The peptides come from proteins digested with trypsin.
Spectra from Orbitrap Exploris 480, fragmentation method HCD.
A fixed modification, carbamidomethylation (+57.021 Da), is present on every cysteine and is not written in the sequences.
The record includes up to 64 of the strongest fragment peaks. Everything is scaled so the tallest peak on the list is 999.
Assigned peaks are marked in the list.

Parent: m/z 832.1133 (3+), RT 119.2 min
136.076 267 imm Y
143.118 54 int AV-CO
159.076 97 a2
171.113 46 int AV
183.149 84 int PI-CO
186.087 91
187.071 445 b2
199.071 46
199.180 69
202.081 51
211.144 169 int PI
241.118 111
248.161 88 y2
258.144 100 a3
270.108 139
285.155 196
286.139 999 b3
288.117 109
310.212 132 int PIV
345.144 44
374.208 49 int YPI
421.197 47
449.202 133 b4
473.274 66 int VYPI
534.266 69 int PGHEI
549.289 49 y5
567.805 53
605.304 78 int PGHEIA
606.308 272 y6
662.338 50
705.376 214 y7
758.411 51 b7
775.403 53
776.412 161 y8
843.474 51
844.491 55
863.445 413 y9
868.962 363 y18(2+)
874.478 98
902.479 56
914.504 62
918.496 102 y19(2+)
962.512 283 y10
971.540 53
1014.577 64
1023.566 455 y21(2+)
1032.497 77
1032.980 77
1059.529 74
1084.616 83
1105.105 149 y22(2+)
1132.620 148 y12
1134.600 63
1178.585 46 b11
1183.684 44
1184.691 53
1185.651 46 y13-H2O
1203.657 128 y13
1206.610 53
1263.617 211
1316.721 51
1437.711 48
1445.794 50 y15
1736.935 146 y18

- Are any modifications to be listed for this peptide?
  Yes. Reportable: deamidation on N1.

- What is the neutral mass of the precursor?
  (m/z − 1.00728) × 3 = 2493.318 Da.

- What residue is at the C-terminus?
  The residue is lysine (K).

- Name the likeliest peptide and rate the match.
    N[+0.9840]AVYPIVPGHEIAGIVSAVGSDVTK 0.95

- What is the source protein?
  Alcohol dehydrogenase (RL3212, Q1MEC7, Rhizobium johnstonii), residues 54 to 78; the same sequence is also encoded elsewhere (other genes: 5).

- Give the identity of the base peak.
  m/z 286.139 is identified as b3, representing the first 3 residues (NAV), charge 1+.

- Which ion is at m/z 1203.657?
  Peak at m/z 1203.657, assigned y13: the last 13 residues (AGIVSAVGSDVTK), charge 1+.